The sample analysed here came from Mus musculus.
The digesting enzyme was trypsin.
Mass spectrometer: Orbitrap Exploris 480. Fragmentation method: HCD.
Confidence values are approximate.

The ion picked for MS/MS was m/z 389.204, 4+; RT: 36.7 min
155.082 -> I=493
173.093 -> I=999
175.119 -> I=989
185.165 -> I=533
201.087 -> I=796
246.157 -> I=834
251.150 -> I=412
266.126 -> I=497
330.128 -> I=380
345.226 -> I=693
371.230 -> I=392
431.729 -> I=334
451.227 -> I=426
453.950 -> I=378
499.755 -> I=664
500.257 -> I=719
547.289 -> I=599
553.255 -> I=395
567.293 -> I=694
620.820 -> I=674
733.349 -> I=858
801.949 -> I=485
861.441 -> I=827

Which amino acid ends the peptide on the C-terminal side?
Arginine, i.e. R.

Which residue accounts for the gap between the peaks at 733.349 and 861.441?
Spacing 128.092 -> lysine (K), residue mass 128.095.

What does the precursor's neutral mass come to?
1552.787 Da [(m/z − 1.00728) × 4].

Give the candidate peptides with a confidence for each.
1. LAEELHKGESDVAR | 0.99

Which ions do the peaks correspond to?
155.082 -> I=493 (none)
173.093 -> I=999 (AE-CO internal)
175.119 -> I=989 (y1)
185.165 -> I=533 (none)
201.087 -> I=796 (AE internal)
246.157 -> I=834 (y2)
251.150 -> I=412 (LH internal)
266.126 -> I=497 (none)
330.128 -> I=380 (AEE internal)
345.226 -> I=693 (y3)
371.230 -> I=392 (none)
431.729 -> I=334 (none)
451.227 -> I=426 (none)
453.950 -> I=378 (none)
499.755 -> I=664 (y9++)
500.257 -> I=719 (y9++ isotope)
547.289 -> I=599 (y5)
553.255 -> I=395 (none)
567.293 -> I=694 (none)
620.820 -> I=674 (y11++)
733.349 -> I=858 (y7)
801.949 -> I=485 (none)
861.441 -> I=827 (y8)

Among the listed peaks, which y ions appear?
y1, y2, y3, y5, y7, y8, y9 and y11.

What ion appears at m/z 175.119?
m/z: 175.119 | Ion: y1 | Description: the last residue (R), charge 1+

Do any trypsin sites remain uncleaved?
Missed after K7; count 1.

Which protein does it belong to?
MMS19 nucleotide excision repair protein homolog (Mms19, Q9D071), residues 530 to 543.